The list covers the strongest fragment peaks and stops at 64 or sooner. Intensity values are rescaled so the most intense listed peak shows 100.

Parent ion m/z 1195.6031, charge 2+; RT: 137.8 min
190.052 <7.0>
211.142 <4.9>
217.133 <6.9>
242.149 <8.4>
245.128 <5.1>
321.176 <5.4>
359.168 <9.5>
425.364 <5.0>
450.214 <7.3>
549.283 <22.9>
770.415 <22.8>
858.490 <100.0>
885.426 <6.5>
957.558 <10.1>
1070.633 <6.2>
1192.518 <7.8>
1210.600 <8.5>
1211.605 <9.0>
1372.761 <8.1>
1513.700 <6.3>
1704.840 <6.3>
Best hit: LQPFNSSEDSTNLVPLVVESSK (90%)
PTMs: none
Chemical formula: C104H168N26O38
Calculated mass: 2389.2013 Da
Mass error: -4.0 ppm
Intensity explained: 71%
Protein: Family with sequence similarity 169 member A (FAM169A, G7MUR4)
Protein's organism: Macaca mulatta
Order not shown by the fragments: L1-Q2, P3-D9, S10-N12, P15-V17, S20-K22
Identified fragments:
211.142 internal PL
217.133 internal PF-CO
242.149 b2
245.128 internal PF
321.176 y3
359.168 internal PFN
450.214 y4
549.283 y5
858.490 y8
957.558 y9
1070.633 y10
1372.761 y13

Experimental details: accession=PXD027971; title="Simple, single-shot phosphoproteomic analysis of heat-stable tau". Organisms in this study: Macaca mulatta and Rattus norvegicus. Heat-stable (boiled, high salt, beta-mercaptoethanol) brain lysate; DTT or TCEP reduction, iodoacetamide alkylation, trypsin digestion, C18 desalting; total or TiO2-enriched phosphopeptides; nanoAcquity C18 140 min gradient, Q Exactive Plus, top-20 DDA HCD. Sample details: material: dorsolateral prefrontal cortex; time: 19.5 years of age; age group: aged, low tau phosphorylation; extract: heat-stable fraction, total lysate (unenriched). The peptides result from digestion with trypsin.